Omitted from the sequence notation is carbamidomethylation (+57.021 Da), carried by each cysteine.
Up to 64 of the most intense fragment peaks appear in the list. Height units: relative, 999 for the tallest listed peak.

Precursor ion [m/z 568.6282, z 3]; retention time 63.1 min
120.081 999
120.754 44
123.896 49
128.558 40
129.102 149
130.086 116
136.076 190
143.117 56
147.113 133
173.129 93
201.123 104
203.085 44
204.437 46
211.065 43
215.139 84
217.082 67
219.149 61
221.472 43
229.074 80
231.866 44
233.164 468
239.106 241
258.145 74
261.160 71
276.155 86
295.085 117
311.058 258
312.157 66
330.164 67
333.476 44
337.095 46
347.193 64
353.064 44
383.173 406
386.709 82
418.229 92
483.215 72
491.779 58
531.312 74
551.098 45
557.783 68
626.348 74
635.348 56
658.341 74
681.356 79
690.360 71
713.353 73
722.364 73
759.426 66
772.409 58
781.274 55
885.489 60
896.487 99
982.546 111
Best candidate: FLESIAM(ox)HDIIAAEK [almost certain]
PTMs: oxidation on M7
Chemical formula: C76H122N18O24S
Precursor error: +1.6 ppm
Backbone bonds with an ion: 9 of 14
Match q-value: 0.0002
Protein: DNA-dependent protein kinase catalytic subunit (PRKDC, P78527)
Residues: 1297-1311
Measured neutral mass: 1702.863 Da
Order not fixed by the main ion series: F1-L2, E3-I5, A6-M7, D9-I10
Identified fragments:
imm F	120.08
y1-H2O	129.10
y1-NH3	130.09
y1	147.11
int SI-CO	173.13
int SI	201.12
int ES	217.08
a2	233.16
y2-H2O	258.15
b2	261.16
y2	276.16
y3-NH3	330.16
y3	347.19
y4	418.23
y5	531.31
y10++	557.78
y13-CH4SO++	690.36
y13-H2O++	713.35
y13++	722.36
y7	759.43
y8	896.49

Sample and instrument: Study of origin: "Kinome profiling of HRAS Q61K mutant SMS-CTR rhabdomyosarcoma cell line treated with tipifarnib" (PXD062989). The biological material was derived from Homo sapiens. Sample conditions: strain: SMS-CTR; material: rhabdomyosarcoma cell line; genotype: HRAS Q61K mutant; extract: multiplexed kinase inhibitor bead enrichment. The sample was digested using trypsin. Acquisition: HCD on Q Exactive HF.